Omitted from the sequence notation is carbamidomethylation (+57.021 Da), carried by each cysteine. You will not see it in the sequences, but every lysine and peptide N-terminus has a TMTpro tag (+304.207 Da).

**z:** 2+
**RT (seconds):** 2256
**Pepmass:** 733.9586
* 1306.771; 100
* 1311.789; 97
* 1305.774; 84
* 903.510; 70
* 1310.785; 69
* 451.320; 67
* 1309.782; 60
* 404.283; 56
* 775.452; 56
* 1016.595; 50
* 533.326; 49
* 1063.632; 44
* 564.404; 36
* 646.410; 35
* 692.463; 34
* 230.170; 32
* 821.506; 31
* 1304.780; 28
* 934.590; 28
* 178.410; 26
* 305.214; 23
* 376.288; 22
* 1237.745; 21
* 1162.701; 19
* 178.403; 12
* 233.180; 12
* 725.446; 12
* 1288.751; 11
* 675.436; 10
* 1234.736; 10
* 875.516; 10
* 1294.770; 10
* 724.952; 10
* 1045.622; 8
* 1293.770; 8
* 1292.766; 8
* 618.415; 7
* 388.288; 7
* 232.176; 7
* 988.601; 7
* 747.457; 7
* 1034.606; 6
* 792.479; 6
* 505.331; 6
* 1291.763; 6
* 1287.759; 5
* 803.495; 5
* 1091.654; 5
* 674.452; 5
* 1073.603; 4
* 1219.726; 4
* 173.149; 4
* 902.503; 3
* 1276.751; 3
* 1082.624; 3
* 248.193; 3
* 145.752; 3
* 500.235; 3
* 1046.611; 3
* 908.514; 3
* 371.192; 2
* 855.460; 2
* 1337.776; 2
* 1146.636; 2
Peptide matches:
- VELEQLK [0.99]
Modifications: only the fixed ones
Theoretical neutral mass: 1465.9001 Da
Backbone bonds with an ion: 6 of 6
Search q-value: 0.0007
Protein match: Protein FAM114A2 (FAM114A2, Q9NRY5)
Position in protein: 281-287
Residues the ladder does not order: none
Ions assigned: tag ion at 305.214 | internal LEQ at 371.192 | a1 at 376.288 | b1 at 404.283 | y1 at 451.320 | internal ELEQ at 500.235 | a2 at 505.331 | b2 at 533.326 | y2 at 564.404 | a3 at 618.415 | b3 at 646.410 | y3-H2O at 674.452 | y3-NH3 at 675.436 | y3 at 692.463 | precursor-H2O 2+ at 724.952 | precursor-NH3 2+ at 725.446 | a4 at 747.457 | b4 at 775.452 | y4-H2O at 803.495 | y4 at 821.506 | a5 at 875.516 | b5 at 903.510 | y5 at 934.590 | a6 at 988.601 | b6 at 1016.595 | y6-H2O at 1045.622 | y6-NH3 at 1046.611 | y6 at 1063.632

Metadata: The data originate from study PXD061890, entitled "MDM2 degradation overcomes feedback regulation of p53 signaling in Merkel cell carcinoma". organism=Homo sapiens. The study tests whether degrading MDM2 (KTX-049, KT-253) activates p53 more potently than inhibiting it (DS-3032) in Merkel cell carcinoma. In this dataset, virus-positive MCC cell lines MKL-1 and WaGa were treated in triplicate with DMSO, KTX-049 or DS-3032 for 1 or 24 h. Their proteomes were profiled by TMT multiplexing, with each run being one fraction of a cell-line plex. Protease used: trypsin. Recorded with HCD fragmentation (instrument: Orbitrap Fusion Lumos).